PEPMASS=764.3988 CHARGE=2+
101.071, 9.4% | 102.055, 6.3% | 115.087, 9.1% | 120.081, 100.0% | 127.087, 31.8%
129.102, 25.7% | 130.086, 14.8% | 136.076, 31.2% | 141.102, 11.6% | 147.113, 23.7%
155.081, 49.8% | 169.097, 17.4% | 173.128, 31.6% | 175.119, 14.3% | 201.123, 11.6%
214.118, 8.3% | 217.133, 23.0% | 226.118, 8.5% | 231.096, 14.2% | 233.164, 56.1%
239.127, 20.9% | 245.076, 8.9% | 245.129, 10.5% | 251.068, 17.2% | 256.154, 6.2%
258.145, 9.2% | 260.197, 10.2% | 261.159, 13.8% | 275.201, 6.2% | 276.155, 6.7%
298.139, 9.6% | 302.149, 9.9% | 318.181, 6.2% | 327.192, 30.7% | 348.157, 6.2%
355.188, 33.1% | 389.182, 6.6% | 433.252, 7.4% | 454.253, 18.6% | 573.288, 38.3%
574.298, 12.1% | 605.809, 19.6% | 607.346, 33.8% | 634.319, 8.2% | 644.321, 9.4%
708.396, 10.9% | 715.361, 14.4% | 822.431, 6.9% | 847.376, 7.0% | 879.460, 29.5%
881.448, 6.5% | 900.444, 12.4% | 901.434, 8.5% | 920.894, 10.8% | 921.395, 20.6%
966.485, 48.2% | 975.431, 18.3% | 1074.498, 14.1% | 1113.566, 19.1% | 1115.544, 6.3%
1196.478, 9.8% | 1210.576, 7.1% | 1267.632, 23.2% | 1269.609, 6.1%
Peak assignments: 120.081 is imm F, 127.087 is int GP-28, 129.102 is y(1)-18, 130.086 is y(1)-17, 136.076 is imm Y, 147.113 is y(1), 155.081 is int GP, 217.133 is int PF-28, 233.164 is a(2), 245.129 is int PF, 260.197 is y(2), 261.159 is b(2), 302.149 is int GPF, 318.181 is b(3), 348.157 is int PSY, 389.182 is int GPFS, 605.809 is y(11)^2+, 607.346 is y(5), 634.319 is y(12)^2+, 708.396 is y(6), 822.431 is y(7), 879.460 is y(8), 966.485 is y(9), 1113.566 is y(10), 1267.632 is y(12)
Top hit: FLGPFSGNTPSYLK
Confidence: 99%
Theoretical neutral mass: 1526.7769 Da | Bond coverage: 10 of 13 | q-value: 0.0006 | From protein: Chlorophyll a-b binding protein, chloroplastic (D9Q98_001760, A0A9D4TV63) | Location: 36-49 | Species: Chlorella vulgaris | Observed mass: 1526.783 Da

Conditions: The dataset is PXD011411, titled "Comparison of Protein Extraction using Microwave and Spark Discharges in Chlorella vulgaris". The origin of the sample is Chlorella vulgaris. Proteins were cut into peptides with trypsin. Precursors were fragmented using HCD; instrument: Q Exactive.